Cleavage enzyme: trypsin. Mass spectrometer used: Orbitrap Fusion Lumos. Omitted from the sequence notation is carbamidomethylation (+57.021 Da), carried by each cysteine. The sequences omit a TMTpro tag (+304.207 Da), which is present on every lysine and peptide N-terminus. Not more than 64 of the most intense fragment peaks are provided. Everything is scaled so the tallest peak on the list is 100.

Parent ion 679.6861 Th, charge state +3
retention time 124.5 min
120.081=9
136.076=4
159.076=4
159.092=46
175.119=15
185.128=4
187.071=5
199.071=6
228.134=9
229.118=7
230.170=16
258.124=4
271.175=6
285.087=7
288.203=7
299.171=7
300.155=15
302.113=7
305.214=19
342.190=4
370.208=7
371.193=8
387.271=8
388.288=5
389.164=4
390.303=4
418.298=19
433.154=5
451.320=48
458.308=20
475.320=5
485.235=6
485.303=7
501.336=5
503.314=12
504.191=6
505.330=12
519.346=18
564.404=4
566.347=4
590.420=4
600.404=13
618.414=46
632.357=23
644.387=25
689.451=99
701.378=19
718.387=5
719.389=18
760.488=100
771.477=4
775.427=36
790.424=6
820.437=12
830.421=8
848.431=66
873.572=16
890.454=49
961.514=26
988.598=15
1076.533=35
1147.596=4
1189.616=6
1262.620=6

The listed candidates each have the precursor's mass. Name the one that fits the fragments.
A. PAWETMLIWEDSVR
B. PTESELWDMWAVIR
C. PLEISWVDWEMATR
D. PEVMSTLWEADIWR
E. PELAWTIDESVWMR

The answer is B. Matched b and y ions by option: 1 for A, 16 for B, 2 for C, 2 for D and 2 for E.

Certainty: 0.99
Fragment assignments: imm W 159.09; y_1 175.12; WA internal 258.12; y_2-NH3 271.18; y_2 288.20; WD internal 302.11; whole tag 305.21; y_3 387.27; MWA internal 389.16; WDM internal 433.15; y_4 458.31; a_2 475.32; b_2-H2O 485.30; b_2 503.31; DMWA internal 504.19; b_3 632.36; y_5 644.39; b_4-H2O 701.38; b_4 719.39; y_6 775.43; a_5 820.44; b_5-H2O 830.42; b_5 848.43; y_7 890.45; b_6 961.51; y_8 1076.53; b_7 1147.60; y_9 1189.62; b_8 1262.62